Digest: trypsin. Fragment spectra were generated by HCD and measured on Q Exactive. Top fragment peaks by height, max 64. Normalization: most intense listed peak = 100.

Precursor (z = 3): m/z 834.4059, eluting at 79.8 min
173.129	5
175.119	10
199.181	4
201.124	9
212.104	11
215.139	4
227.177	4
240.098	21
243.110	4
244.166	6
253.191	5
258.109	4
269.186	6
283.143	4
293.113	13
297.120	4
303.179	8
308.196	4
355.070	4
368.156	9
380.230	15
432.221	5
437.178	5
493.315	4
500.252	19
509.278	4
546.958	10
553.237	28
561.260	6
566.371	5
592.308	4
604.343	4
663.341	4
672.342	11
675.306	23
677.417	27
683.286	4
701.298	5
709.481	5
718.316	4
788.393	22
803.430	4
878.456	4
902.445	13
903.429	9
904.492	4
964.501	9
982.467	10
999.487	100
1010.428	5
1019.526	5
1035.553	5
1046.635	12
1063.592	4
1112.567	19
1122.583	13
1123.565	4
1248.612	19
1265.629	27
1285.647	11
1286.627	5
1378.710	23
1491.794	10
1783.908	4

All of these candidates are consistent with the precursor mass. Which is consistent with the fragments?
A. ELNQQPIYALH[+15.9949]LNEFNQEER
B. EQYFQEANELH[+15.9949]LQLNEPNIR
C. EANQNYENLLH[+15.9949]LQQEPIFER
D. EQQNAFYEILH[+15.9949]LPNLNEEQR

The peptide is EQQNAFYEILH[+15.9949]LPNLNEEQR (D). Counting the matched b and y ions gives 3 for A, 5 for B, 1 for C and 17 for D.

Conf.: probable
Fragment assignments: y8 = 999.487; b5-H2O = 553.237; y10 = 1265.629; y5 = 675.306; y11 = 1378.710; y6 = 788.393; b2-H2O = 240.098; y10-NH3 = 1248.612; y8++ = 500.252; y9 = 1112.567; int ILH[+15.9949] = 380.230; int YE = 293.113; y7 = 902.445; int PN = 212.104; y8-NH3 = 982.467; y1 = 175.119; y12 = 1491.794; b3-H2O = 368.156; y2 = 303.179; y4 = 561.260; b8 = 1010.428; b6-NH3 = 701.298; y3 = 432.221; y14 = 1783.908; b6 = 718.316; int IL-CO = 199.181; int IL = 227.177; b2 = 258.109; int QN = 243.110; int ILH[+15.9949]L = 493.315